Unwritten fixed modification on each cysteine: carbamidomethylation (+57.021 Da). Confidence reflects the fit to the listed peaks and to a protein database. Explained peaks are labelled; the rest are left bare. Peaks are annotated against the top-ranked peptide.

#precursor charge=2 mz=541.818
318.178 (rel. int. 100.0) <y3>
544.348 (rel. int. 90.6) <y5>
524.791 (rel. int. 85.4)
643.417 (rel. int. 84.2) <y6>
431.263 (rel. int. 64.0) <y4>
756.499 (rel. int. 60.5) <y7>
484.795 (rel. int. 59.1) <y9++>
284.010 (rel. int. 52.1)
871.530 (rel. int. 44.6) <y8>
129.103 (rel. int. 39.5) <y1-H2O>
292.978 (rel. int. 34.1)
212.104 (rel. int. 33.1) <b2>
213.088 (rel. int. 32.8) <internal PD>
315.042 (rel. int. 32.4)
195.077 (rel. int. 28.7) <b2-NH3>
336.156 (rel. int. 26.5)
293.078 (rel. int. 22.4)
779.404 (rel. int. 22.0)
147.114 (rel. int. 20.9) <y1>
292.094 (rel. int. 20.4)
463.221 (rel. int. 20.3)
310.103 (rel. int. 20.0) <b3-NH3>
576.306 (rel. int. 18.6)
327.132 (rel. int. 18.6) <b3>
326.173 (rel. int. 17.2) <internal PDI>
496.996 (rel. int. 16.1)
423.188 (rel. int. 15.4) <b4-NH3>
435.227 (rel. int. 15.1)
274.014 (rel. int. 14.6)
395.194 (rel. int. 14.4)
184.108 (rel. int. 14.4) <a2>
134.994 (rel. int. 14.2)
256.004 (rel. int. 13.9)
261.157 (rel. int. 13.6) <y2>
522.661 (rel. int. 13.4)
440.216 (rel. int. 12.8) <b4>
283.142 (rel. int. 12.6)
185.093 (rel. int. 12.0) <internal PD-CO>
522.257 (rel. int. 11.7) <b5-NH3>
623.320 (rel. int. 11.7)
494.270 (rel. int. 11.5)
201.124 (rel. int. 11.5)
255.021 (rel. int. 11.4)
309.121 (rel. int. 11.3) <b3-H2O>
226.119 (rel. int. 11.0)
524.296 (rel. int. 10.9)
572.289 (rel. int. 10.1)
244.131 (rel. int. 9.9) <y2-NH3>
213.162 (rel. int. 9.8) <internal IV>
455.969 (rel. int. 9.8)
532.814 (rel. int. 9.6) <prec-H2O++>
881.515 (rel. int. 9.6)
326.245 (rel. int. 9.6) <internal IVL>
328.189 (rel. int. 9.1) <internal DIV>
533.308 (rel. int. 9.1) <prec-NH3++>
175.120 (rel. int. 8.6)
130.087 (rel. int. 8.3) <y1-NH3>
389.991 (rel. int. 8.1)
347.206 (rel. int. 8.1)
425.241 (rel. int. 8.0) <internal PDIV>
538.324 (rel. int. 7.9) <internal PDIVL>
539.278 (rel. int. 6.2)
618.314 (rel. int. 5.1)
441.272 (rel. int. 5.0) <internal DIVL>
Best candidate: NPDIVLIGNK, 0.99
Modifications: none
Calculated mass: 1081.6132 Da
Matched intensity: 60%
Observed mass: 1081.621 Da

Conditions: Taxon: Homo sapiens. The peptide ions were fragmented by HCD.